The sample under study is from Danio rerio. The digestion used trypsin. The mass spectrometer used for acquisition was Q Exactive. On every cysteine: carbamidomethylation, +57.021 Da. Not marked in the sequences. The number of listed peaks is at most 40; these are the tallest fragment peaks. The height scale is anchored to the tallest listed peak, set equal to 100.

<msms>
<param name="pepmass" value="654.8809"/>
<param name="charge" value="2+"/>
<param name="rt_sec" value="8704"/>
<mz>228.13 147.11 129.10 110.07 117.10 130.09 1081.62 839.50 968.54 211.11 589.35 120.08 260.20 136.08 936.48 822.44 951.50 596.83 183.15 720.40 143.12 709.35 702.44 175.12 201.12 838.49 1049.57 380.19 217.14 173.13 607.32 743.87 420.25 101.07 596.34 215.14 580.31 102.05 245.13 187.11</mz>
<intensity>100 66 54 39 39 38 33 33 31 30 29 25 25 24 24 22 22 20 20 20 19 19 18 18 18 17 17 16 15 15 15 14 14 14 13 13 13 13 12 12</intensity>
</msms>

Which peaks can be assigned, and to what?
| m/z | ion |
|---|---|
| 228.13 | b2 |
| 147.11 | y1 |
| 129.10 | y1-H2O |
| 110.07 | imm H |
| 130.09 | y1-NH3 |
| 1081.62 | y9 |
| 839.50 | y7 |
| 968.54 | y8 |
| 211.11 | b2-NH3 |
| 589.35 | y5 |
| 260.20 | y2 |
| 936.48 | b8 |
| 596.83 | y10-NH3++ |
| 720.40 | b6 |
| 702.44 | y6 |
| 201.12 | IS internal |
| 1049.57 | b9 |
| 380.19 | IEH internal |
| 173.13 | IS-CO internal |
| 607.32 | b5 |
| 420.25 | y7++ |
| 101.07 | imm Q |
| 596.34 | y10-H2O++ |
| 102.05 | imm E |

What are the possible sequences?
  VQIEHISELIK | high